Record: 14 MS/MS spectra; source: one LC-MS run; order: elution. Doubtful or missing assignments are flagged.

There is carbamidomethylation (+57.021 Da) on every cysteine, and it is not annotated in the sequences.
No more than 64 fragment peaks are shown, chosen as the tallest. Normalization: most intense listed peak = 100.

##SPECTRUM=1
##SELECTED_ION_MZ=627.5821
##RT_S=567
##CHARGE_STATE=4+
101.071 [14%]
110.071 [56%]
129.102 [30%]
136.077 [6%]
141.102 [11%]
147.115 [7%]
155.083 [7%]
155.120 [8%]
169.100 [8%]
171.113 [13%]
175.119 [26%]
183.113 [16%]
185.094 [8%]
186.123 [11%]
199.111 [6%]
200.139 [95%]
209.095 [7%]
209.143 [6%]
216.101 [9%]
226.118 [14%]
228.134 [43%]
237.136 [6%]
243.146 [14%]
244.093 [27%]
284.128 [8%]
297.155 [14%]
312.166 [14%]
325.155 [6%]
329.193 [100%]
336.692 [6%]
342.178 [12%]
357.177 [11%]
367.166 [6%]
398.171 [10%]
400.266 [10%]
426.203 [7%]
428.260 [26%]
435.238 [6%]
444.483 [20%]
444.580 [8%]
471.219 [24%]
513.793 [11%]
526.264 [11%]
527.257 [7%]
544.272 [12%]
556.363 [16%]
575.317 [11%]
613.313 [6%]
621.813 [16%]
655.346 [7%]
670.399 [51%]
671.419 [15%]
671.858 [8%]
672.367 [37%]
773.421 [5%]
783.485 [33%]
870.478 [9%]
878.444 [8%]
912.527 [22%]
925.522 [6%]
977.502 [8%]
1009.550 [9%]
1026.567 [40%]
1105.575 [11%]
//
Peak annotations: imm Q at 101.071 | imm H at 110.071 | y1-H2O at 129.102 | y1 at 147.115 | b2 at 185.094 | y6(2+) at 336.692 | b4 at 435.238 | b11-H2O(2+) at 544.272 | y5 at 575.317 | b12-NH3(2+) at 613.313 | b12(2+) at 621.813 | y6-NH3 at 655.346 | y6 at 672.367 | y7 at 773.421 | y8 at 870.478 | b9 at 878.444 | b10 at 977.502 | b11 at 1105.575
Top candidate: SPIHTVDAGVQHVPAQPTPGENKK
Estimated probability: 90%
PTMs: none | Precursor error: +2.6 ppm

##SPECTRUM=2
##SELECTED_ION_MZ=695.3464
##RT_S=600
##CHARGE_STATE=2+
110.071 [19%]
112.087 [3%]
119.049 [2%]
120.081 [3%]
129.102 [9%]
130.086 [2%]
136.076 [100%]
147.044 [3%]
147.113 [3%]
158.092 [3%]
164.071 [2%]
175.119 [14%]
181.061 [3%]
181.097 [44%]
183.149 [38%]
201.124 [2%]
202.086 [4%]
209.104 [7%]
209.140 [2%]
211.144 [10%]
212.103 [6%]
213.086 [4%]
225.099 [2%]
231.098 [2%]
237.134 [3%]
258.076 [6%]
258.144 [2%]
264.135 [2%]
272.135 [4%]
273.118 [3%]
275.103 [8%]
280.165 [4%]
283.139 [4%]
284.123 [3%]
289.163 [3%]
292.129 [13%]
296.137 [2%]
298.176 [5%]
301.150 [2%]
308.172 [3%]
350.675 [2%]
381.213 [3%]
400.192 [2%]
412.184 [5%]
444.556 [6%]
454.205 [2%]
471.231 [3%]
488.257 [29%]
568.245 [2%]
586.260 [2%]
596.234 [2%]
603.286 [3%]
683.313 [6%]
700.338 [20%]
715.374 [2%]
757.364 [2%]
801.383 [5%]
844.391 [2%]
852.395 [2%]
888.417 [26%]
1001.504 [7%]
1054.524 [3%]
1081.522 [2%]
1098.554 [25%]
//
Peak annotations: imm R-NH3 at 112.087 | imm Y at 136.076 | y1-NH3 at 158.092 | y1 at 175.119 | internal PI-CO at 183.149 | internal IS at 201.124 | internal PI at 211.144 | internal PD at 213.086 | a2 at 264.135 | y2-NH3 at 272.135 | b2-NH3 at 275.103 | internal PIS-H2O at 280.165 | internal PDA at 284.123 | y2 at 289.163 | b2 at 292.129 | internal PIS at 298.176 | y6(2+) at 350.675 | y3-NH3 at 400.192 | internal PDAQ at 412.184 | y4-NH3 at 471.231 | y4 at 488.257 | y5-NH3 at 586.260 | y5 at 603.286 | y6-NH3 at 683.313 | y6 at 700.338 | y7 at 801.383 | y8 at 888.417 | y9 at 1001.504 | y10-NH3 at 1081.522 | y10 at 1098.554
Top candidate: YQPISTPDAQNR
Estimated probability: 99%
PTMs: none | Precursor error: +7.1 ppm

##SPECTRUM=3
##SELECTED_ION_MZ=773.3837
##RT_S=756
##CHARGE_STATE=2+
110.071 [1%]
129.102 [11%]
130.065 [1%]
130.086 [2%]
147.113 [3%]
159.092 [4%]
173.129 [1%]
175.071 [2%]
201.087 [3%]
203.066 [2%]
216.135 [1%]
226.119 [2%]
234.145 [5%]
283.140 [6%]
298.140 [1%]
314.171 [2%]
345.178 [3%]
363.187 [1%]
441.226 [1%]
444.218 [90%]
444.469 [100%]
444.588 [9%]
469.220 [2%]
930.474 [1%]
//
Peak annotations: y1-H2O at 129.102 | y1-NH3 at 130.086 | y1 at 147.113 | imm W at 159.092 | a2 at 175.071 | b2 at 203.066 | y2-H2O at 216.135 | y2 at 234.145 | b3-H2O at 298.140 | y3-H2O at 345.178 | y3 at 363.187 | y8 at 930.474
Top candidate: DSIGDKPGQWVESK
Estimated probability: 90%
PTMs: none | Precursor error: +3.7 ppm

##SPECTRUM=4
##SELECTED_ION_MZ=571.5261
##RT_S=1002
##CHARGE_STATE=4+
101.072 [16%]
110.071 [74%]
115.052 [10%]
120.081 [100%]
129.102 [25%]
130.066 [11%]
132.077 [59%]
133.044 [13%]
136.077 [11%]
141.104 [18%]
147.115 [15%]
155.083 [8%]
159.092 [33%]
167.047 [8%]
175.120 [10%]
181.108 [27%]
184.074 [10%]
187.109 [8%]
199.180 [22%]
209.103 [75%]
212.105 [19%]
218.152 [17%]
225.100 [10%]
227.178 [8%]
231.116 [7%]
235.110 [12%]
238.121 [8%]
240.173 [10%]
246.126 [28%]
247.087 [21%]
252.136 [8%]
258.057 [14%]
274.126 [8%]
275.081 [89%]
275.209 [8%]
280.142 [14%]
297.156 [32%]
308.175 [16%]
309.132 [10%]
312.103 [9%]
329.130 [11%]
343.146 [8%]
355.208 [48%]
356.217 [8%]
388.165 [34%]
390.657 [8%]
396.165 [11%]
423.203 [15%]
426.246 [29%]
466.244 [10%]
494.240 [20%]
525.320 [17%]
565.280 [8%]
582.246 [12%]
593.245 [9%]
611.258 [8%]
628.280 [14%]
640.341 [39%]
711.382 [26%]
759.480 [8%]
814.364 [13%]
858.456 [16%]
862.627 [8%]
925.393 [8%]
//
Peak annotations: imm Q at 101.072 | imm H at 110.071 | imm F at 120.081 | y1-H2O at 129.102 | imm C(cam) at 133.044 | y1 at 147.115 | imm W at 159.092 | internal AH-CO at 181.108 | internal II-CO at 199.180 | internal AH at 209.103 | y2 at 218.152 | internal HS at 225.100 | internal II at 227.178 | a2 at 247.087 | b2-NH3 at 258.057 | b2 at 275.081 | internal AHA at 280.142 | internal VAH at 308.175 | internal GNH at 309.132 | y3 at 355.208 | b3 at 388.165 | internal GNHS at 396.165 | internal DVAH at 423.203 | y4 at 426.246 | y5 at 525.320 | y6 at 640.341 | y7 at 711.382 | y8 at 858.456
Top candidate: NCIIWGNHSNTQFADVAHAK
Estimated probability: 99%
PTMs: only the fixed ones | Precursor error: +4.5 ppm

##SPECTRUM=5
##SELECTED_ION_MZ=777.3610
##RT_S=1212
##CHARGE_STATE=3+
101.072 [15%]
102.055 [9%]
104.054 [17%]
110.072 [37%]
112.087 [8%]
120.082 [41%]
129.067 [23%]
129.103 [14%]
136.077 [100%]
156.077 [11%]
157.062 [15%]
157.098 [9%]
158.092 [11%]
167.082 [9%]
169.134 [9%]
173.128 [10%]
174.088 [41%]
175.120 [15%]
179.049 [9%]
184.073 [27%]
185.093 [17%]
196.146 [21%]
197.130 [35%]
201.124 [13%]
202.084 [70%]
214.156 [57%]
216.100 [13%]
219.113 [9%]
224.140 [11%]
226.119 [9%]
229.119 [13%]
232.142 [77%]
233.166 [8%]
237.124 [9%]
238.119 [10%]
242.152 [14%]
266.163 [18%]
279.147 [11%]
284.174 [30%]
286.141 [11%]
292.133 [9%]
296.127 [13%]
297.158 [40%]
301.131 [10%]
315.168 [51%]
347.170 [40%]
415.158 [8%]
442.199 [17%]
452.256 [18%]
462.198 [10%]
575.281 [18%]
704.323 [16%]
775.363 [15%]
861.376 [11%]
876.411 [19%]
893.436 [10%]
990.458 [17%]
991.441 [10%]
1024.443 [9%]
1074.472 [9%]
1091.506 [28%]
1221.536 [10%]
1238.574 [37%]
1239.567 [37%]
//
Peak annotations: a1 at 101.072 | imm E at 102.055 | imm M at 104.054 | imm H at 110.072 | y1-H2O at 129.103 | imm Y at 136.077 | a2 at 214.156 | b2-H2O at 224.140 | b2 at 242.152 | y2-H2O at 266.163 | y2 at 284.174 | internal NDNA at 415.158 | b4-H2O at 452.256 | y7 at 861.376 | b8-H2O at 893.436 | y8 at 1024.443
Top candidate: QIIDPSEQYMTYNDNAYHK
Estimated probability: 60%

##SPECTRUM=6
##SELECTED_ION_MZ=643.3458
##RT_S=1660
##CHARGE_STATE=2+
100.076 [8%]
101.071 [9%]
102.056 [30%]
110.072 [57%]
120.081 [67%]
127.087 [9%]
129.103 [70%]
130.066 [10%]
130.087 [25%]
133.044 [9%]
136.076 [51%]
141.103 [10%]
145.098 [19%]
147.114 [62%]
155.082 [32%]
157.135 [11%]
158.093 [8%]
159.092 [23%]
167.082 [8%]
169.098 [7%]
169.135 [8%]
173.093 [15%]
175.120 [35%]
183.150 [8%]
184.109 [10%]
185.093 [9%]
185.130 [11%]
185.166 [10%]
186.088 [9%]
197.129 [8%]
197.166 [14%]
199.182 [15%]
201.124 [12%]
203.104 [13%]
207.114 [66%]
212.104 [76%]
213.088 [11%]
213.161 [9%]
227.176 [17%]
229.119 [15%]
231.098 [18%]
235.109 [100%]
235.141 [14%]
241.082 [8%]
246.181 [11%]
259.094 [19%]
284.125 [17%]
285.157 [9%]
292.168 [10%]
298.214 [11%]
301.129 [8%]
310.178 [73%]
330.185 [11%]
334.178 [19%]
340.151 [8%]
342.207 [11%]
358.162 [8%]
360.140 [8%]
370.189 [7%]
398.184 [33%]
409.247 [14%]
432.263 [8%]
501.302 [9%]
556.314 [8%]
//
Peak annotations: imm E at 102.056 | imm F at 120.081 | y1-H2O at 129.103 | y1-NH3 at 130.087 | imm Y at 136.076 | a2 at 145.098 | y1 at 147.114 | b2-H2O at 155.082 | b2 at 173.093 | b3-H2O at 284.125 | y2-H2O at 292.168 | y2 at 310.178 | internal SFV at 334.178 | internal EEV-H2O at 340.151 | internal EVL at 342.207 | internal EEV at 358.162 | internal TEE at 360.140 | y3 at 409.247 | y4 at 556.314
Top candidate: ATEEVLSFVYK
Estimated probability: 99%
PTMs: none | Precursor error: +13.1 ppm

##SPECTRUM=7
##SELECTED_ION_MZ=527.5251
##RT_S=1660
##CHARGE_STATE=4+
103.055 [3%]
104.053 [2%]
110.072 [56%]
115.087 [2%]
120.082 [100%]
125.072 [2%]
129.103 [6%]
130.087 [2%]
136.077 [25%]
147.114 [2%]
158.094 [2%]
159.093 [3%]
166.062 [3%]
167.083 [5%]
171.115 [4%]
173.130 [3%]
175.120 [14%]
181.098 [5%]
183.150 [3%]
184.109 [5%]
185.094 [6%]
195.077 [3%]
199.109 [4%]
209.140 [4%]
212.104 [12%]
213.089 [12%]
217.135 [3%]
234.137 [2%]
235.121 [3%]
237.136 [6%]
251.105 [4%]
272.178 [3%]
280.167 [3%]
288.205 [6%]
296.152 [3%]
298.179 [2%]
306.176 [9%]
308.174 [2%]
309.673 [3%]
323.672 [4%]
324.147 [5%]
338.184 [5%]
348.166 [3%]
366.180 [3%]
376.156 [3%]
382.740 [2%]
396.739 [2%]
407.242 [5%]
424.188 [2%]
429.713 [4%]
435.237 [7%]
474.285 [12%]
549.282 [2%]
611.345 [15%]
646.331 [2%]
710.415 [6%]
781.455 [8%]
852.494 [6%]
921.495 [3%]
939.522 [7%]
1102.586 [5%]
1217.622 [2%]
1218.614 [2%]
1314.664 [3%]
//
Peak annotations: imm H at 110.072 | imm F at 120.082 | imm Y at 136.077 | y1-NH3 at 158.094 | imm W at 159.093 | internal AV at 171.115 | y1 at 175.120 | internal PT-H2O at 181.098 | internal PN-CO at 184.109 | internal PD-CO at 185.094 | internal PT at 199.109 | internal VH-CO at 209.140 | internal PN at 212.104 | internal PD at 213.089 | a2 at 217.135 | internal HP at 235.121 | internal VH at 237.136 | internal YS at 251.105 | internal PTV-H2O at 280.167 | y2 at 288.205 | internal HW-CO at 296.152 | internal PTV at 298.179 | y4(2+) at 306.176 | internal AVH at 308.174 | internal HW at 324.147 | internal TVH at 338.184 | internal PDY at 376.156 | internal PNPD at 424.188 | internal PTVH at 435.237 | y3 at 474.285 | y4 at 611.345 | internal PTVHPN at 646.331 | y5 at 710.415 | y6 at 781.455 | y7 at 852.494 | y8 at 939.522 | y9 at 1102.586 | y10 at 1217.622 | y11 at 1314.664
Top candidate: FPTVHPNPDYSAAVHWLR
Estimated probability: 99%
PTMs: none | Precursor error: +13.2 ppm

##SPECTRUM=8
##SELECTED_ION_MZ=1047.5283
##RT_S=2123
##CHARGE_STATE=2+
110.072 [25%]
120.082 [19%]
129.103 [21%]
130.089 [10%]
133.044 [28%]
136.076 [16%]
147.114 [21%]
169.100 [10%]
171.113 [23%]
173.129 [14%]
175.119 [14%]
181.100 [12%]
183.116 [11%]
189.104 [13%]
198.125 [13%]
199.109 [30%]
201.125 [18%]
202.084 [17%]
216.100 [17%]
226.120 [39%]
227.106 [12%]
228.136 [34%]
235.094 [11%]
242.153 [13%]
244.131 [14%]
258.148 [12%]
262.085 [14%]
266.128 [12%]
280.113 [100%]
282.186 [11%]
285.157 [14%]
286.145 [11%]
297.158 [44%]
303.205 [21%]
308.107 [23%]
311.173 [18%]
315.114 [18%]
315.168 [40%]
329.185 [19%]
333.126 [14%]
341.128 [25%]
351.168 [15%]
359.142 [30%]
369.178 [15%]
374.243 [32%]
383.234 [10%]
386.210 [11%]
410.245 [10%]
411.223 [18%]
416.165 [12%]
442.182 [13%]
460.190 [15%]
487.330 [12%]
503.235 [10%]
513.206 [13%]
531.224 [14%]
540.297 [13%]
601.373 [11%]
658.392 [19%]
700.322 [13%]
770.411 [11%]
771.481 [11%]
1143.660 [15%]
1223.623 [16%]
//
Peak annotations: imm F at 120.082 | y1-H2O at 129.103 | y1-NH3 at 130.089 | a1 at 133.044 | y1 at 147.114 | internal SGV-H2O at 226.120 | internal AGV at 228.136 | internal IAG at 242.153 | internal SGV at 244.131 | internal ISG at 258.148 | a2 at 280.113 | internal LGN at 285.157 | internal GVE at 286.145 | y3 at 303.205 | b2 at 308.107 | internal CTA-H2O at 315.114 | internal AISG at 329.185 | internal CTA at 333.126 | internal PTC-H2O at 341.128 | internal PTC at 359.142 | y4 at 374.243 | internal PTCT at 460.190 | y5 at 487.330 | internal PTCTA at 531.224 | y6 at 601.373 | y7 at 658.392 | y8 at 771.481 | y12 at 1143.660
Top candidate: CFPTCTAISGVELGNIAGVK
Estimated probability: 90%
PTMs: only the fixed ones | Precursor error: +6.4 ppm

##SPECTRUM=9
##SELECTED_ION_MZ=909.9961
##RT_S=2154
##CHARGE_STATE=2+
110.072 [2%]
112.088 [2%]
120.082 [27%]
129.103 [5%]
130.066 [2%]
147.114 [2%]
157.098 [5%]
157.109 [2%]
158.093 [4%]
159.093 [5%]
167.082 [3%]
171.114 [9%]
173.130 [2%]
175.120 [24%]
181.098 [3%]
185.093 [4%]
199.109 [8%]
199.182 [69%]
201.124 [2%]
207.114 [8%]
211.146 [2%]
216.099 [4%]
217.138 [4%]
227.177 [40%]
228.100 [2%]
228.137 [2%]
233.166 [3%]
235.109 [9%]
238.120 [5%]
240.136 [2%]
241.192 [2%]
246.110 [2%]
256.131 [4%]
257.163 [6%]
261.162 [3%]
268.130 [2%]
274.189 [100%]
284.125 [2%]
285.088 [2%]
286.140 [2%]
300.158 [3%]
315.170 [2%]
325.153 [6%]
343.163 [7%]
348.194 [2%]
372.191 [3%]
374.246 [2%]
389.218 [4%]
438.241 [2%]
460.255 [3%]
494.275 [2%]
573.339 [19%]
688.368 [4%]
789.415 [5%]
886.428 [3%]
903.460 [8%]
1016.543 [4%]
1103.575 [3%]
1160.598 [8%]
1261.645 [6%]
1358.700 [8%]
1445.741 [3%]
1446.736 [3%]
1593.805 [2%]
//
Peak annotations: imm R-NH3 at 112.088 | imm F at 120.082 | internal SP-CO at 157.098 | y1-H2O at 157.109 | y1-NH3 at 158.093 | internal SP-H2O at 167.082 | internal PT-CO at 171.114 | internal SL-CO at 173.130 | y1 at 175.120 | internal PT-H2O at 181.098 | internal SP at 185.093 | internal PT at 199.109 | a2 at 199.182 | internal SL at 201.124 | internal FS-CO at 207.114 | internal NT at 216.099 | b2 at 227.177 | internal TGS-H2O at 228.100 | internal LN at 228.137 | internal IF-CO at 233.166 | internal FS at 235.109 | internal PTG-H2O at 238.120 | internal TGS at 246.110 | internal PTG at 256.131 | y2-NH3 at 257.163 | internal IF at 261.162 | internal SPT-H2O at 268.130 | y2 at 274.189 | internal SPT at 286.140 | internal DLA at 300.158 | internal SLN at 315.170 | internal SPTG at 343.163 | internal IFS at 348.194 | y3-NH3 at 372.191 | b3 at 374.246 | y3 at 389.218 | y4 at 460.255 | y5 at 573.339 | y6 at 688.368 | y7 at 789.415 | y8-NH3 at 886.428 | y8 at 903.460 | y9 at 1016.543 | y10 at 1103.575 | y11 at 1160.598 | y12 at 1261.645 | y13 at 1358.700 | y14 at 1445.741 | y14 isotope at 1446.736
Top candidate: LIFSPTGSLNTDLADVR
Estimated probability: 99%
PTMs: none | Precursor error: +13.9 ppm

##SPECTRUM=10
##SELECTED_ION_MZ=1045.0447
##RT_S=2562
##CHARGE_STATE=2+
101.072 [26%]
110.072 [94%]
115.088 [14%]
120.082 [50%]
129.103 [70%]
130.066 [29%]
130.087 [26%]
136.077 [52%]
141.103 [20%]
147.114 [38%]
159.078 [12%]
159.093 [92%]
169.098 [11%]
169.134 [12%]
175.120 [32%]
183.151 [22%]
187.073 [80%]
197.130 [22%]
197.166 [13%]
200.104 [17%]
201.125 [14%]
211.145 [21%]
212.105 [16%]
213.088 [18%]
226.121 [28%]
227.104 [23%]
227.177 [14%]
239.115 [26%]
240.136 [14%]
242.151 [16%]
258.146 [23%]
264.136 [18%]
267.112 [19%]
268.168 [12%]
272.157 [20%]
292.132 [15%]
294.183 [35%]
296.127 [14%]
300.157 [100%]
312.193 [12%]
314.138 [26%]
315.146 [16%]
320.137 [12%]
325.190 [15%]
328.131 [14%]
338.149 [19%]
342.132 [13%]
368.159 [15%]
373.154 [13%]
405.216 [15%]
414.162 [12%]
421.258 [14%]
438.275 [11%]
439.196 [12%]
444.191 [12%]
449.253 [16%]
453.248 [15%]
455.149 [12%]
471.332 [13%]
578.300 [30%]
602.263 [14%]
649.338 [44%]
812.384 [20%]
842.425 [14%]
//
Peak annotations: imm Q at 101.072 | imm H at 110.072 | imm F at 120.082 | y1-H2O at 129.103 | y1-NH3 at 130.087 | imm Y at 136.077 | y1 at 147.114 | a2 at 159.078 | imm W at 159.093 | b2 at 187.073 | y2 at 294.183 | b3 at 300.157 | internal PLT at 312.193 | internal HEA-H2O at 320.137 | internal HEA at 338.149 | internal THE at 368.159 | y3-NH3 at 405.216 | internal THEA at 439.196 | internal PLTH at 449.253 | internal PLTHE at 578.300 | internal PLTHEA at 649.338 | y6 at 842.425
Top candidate: GEILWAPLTHEAYWQFK
Estimated probability: 90%
PTMs: none | Precursor error: +13.4 ppm

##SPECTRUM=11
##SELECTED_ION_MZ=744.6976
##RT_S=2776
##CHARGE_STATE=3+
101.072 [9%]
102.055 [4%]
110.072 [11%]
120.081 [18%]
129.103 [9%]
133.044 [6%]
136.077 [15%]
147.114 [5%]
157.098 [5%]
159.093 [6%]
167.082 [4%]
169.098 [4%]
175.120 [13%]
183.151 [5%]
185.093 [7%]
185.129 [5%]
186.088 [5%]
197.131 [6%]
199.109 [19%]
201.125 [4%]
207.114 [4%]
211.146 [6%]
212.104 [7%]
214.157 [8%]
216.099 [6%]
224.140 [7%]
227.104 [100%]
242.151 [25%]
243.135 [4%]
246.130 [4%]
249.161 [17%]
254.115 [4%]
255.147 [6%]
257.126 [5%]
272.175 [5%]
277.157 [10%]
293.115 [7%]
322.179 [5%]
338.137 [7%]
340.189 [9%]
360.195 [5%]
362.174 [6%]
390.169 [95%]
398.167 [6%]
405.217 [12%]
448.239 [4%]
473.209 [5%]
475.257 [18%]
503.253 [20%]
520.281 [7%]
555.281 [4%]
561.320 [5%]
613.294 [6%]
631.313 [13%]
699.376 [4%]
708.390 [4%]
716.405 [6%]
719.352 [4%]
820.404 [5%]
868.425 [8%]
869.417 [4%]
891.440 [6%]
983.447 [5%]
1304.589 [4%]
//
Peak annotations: imm Q at 101.072 | imm F at 120.081 | imm C(cam) at 133.044 | y1 at 175.120 | a2 at 207.114 | y3 at 448.239 | y4 at 561.320 | y5 at 708.390 | y6 at 868.425 | y7 at 983.447 | y10 at 1304.589
Top candidate: FSQLAGGAVPSSFDCFLCLR
Estimated probability: 90%
PTMs: only the fixed ones | Precursor error: +9.2 ppm

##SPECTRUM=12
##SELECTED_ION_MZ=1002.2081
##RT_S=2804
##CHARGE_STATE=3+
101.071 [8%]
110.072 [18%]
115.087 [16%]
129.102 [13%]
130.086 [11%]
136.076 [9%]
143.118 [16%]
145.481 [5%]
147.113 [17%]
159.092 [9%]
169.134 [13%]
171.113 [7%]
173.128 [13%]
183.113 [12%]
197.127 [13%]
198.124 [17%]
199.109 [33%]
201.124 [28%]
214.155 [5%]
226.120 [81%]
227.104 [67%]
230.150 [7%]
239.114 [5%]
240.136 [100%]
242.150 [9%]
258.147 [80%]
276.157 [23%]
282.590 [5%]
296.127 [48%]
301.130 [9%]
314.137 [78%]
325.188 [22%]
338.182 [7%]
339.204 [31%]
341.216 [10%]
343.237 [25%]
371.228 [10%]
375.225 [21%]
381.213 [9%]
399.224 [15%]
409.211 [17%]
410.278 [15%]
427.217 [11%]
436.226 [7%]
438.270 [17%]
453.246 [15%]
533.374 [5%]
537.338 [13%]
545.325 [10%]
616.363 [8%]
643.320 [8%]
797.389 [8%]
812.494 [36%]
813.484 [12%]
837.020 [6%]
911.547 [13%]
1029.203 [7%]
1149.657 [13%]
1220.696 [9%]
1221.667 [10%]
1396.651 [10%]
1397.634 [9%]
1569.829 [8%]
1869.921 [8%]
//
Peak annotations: imm Q at 101.071 | imm H at 110.072 | y1-H2O at 129.102 | y1-NH3 at 130.086 | imm Y at 136.076 | y1 at 147.113 | imm W at 159.092 | a2 at 173.128 | b2-H2O at 183.113 | b2 at 201.124 | a3 at 230.150 | b3-H2O at 240.136 | internal AGL at 242.150 | b3 at 258.147 | y2 at 276.157 | internal PES-H2O at 296.127 | internal PES at 314.137 | internal PVAG at 325.188 | internal HTV at 338.182 | internal LPQ at 339.204 | internal VAGL at 341.216 | b4 at 371.228 | y3 at 375.225 | internal GLVE at 399.224 | internal LPES at 427.217 | internal PVAGL at 438.270 | internal PQIN at 453.246 | internal PVAGLV at 537.338 | y5 at 545.325 | y6 at 616.363 | y8 at 812.494 | y9 at 911.547 | y11 at 1149.657 | y12 at 1220.696 | y15 at 1569.829 | y17 at 1869.921
Top candidate: ISGLPESLPQINWDAYAHTVPVAGLVEK
Estimated probability: 99%
PTMs: none | Precursor error: +10.6 ppm

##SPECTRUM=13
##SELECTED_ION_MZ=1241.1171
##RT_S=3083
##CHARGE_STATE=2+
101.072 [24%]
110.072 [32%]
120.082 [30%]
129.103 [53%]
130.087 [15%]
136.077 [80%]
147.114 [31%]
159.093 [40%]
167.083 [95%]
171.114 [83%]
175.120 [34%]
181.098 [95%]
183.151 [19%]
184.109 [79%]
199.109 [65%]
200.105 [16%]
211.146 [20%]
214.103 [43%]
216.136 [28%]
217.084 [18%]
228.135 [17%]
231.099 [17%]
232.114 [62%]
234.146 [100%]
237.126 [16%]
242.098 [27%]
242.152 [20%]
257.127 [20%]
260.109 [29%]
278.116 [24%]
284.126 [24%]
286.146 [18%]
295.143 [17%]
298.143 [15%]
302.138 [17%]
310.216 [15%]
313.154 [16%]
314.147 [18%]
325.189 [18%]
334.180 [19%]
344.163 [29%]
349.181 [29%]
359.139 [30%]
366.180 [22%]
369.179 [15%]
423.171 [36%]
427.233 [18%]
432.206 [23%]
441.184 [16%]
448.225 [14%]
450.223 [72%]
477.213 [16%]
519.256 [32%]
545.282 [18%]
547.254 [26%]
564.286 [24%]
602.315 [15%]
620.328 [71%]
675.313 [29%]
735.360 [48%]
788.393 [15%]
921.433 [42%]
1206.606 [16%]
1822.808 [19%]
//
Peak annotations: a1 at 101.072 | y1-H2O at 129.103 | y1-NH3 at 130.087 | imm Y at 136.077 | y1 at 147.114 | imm W at 159.093 | y2-H2O at 216.136 | a2 at 232.114 | y2 at 234.146 | b2-H2O at 242.098 | internal GAQ at 257.127 | b2 at 260.109 | internal YGG at 278.116 | internal DSV-H2O at 284.126 | internal DSV at 302.138 | internal GGAQ at 314.147 | internal WDG at 359.139 | b4-NH3 at 441.184 | y4 at 450.223 | internal PTYGGA at 547.254 | y6-H2O at 602.315 | y6 at 620.328 | y7 at 735.360 | y8 at 921.433 | y11 at 1206.606
Top candidate: QMPTYGGAQLLDSVVWDGLTDSK
Estimated probability: 90%
PTMs: none | Precursor error: +12.2 ppm

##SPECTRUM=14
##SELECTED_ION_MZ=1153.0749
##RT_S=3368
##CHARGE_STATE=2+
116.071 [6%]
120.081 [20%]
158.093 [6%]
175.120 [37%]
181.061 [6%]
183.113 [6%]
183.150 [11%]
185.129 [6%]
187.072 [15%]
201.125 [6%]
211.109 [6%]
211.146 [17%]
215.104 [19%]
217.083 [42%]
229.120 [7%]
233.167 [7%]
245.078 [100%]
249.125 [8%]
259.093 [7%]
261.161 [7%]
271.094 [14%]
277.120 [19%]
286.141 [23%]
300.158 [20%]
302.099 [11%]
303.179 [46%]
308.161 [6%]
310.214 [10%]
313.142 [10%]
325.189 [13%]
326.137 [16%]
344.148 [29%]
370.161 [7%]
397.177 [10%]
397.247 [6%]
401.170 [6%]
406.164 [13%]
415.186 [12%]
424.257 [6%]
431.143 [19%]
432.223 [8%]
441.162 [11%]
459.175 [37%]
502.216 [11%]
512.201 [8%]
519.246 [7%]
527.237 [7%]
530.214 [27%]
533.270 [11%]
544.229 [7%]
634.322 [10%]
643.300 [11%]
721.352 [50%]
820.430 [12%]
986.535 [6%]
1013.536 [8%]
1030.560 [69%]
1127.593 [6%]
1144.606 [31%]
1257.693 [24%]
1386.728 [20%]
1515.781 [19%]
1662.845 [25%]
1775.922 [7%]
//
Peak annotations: imm F at 120.081 | y1-NH3 at 158.093 | y1 at 175.120 | internal PL-CO at 183.150 | internal AL at 185.129 | internal DA at 187.072 | internal EV-CO at 201.125 | internal EV-H2O at 211.109 | internal PL at 211.146 | internal VD at 215.104 | a2 at 217.083 | internal EV at 229.120 | internal LF-CO at 233.167 | b2 at 245.078 | internal FE-CO at 249.125 | internal EE at 259.093 | internal LF at 261.161 | internal FE at 277.120 | internal VDA at 286.141 | internal DAL at 300.158 | y2 at 303.179 | internal PLV at 310.214 | internal LNP at 325.189 | b3-H2O at 326.137 | b3 at 344.148 | internal PLVS at 397.247 | internal FEE at 406.164 | internal EVDA at 415.186 | internal NPLV at 424.257 | y3 at 432.223 | b4-H2O at 441.162 | b4 at 459.175 | a5 at 502.216 | b5-H2O at 512.201 | internal LFEE at 519.246 | b5 at 530.214 | y4 at 533.270 | y5 at 634.322 | b6 at 643.300 | y6 at 721.352 | y7 at 820.430 | y9-NH3 at 1013.536 | y9 at 1030.560 | y10 at 1144.606 | y11 at 1257.693 | y12 at 1386.728 | y13 at 1515.781 | y14 at 1662.845 | y15 at 1775.922
Top candidate: DEVDALFEELNPLVSTTEQR
Estimated probability: 99%
PTMs: none | Precursor error: +10.0 ppm

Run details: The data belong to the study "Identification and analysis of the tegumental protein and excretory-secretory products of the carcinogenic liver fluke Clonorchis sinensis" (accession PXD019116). The study covers Rattus norvegicus and Clonorchis sinensis. The sample: time: adult stage. Cleaved with trypsin. Data were collected on LTQ Orbitrap Elite.